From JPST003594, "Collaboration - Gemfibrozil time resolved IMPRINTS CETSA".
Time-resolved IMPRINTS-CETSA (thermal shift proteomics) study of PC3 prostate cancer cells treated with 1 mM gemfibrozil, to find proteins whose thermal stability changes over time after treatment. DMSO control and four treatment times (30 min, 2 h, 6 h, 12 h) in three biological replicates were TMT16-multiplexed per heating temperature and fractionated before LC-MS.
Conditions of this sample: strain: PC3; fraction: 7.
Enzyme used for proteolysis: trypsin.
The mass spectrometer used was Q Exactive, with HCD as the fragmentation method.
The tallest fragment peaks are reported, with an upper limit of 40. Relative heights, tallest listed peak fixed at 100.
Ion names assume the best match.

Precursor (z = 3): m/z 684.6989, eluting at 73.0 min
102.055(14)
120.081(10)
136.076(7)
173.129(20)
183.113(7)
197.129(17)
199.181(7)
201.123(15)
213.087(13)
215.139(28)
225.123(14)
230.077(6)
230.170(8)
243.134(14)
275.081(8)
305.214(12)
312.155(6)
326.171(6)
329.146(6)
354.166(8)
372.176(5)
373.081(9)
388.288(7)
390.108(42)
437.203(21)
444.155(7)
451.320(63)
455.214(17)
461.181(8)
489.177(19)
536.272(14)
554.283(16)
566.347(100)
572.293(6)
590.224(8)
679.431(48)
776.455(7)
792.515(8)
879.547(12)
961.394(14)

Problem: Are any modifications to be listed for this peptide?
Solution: Yes. Modification entry: carbamidomethylation on C6 and a TMTpro tag on K15.

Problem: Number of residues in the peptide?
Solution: 15 residues.

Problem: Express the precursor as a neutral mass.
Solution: Taking the proton mass 1.00728 off the m/z and then multiplying by 3 gives 2051.075 Da.

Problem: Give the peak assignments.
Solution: 566.347 is y2, 451.320 is y1, 679.431 is y3, 390.108 is internal-C(+57.02)ND, 215.139 is a2, 173.129 is internal-TV-CO, 489.177 is internal-VC(+57.02)ND, 455.214 is b4-H2O, 554.283 is b5-H2O, 201.123 is internal-TV, 102.055 is a1, 225.123 is b2-H2O, 961.394 is b8, 243.134 is b2, 879.547 is y5, 305.214 is tag ion, 275.081 is internal-C(+57.02)N, 792.515 is y4, 354.166 is b3-H2O, 183.113 is internal-TV-H2O, 572.293 is b5, 230.077 is internal-ND, 329.146 is internal-NDV, 372.176 is b3

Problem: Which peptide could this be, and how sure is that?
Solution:
  ELETVC(+57.02)NDVLSLLDK(+304.21) 0.99

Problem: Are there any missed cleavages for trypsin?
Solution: None were missed.